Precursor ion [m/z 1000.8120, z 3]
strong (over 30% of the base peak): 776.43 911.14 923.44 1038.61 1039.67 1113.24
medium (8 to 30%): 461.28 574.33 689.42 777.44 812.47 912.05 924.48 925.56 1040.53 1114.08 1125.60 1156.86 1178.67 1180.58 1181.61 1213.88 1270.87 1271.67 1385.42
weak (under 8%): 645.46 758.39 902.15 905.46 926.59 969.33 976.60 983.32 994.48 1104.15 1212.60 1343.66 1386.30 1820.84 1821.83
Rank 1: (tmtpro)-ATGDYLLSSSDDQYWAFSDIQTGR (confident, 99%)
Calculated monoisotopic mass: 2999.4110 Da
Precursor error: +1.1 ppm
Intensity explained: 88%
Backbone bonds with an ion: 13 of 23
Protein: Pre-mRNA-processing factor 19 (PRPF19, Q9UMS4)
Position in protein: 316-339
Taxon: Homo sapiens
Termini: one end was not made by the enzyme
Residues whose order the peaks leave open: A1-Y5, L7-S8, S10-Q13, Q21-T22, G23-R24
Annotation: 461.28 = y4; 574.33 = y5; 689.42 = y6; 776.43 = y7; 923.44 = y8; 994.48 = y9; 1180.58 = y10; 1343.66 = y11; 812.47 = b5; 925.56 = b6; 1125.60 = b8; 1212.60 = b9; 1820.84 = b14; 911.14 = b14^2; 1039.67 = b16^2; 1113.24 = b17^2; 1156.86 = b18^2; 1213.88 = b19^2; 1270.87 = b20^2; 1385.42 = b22^2; 758.39 = y7-H2O; 905.46 = y8-H2O; 976.60 = y9-H2O; 902.15 = b14-H2O^2; 1104.15 = b17-H2O^2; 1038.61 = b7 or y18^2; 777.44 = y7 13C; 924.48 = y8 13C; 926.59 = b6 13C; 1181.61 = y10 13C; 1821.83 = b14 13C

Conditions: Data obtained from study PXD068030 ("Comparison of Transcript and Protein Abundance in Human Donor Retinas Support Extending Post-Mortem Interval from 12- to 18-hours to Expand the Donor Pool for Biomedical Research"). The sample derives from Homo sapiens. The sample: material: retina (macular punch inferior to fovea); mixed in multiplex: post-mortem interval 12 h and 18 h, 7 donors; fraction: high pH fraction 23% acetonitrile. Proteolysis was carried out with trypsin. The fragmentation method was CID, and the measurements were made on Orbitrap Eclipse. Expect fragment mass errors of up to 0.5 m/z.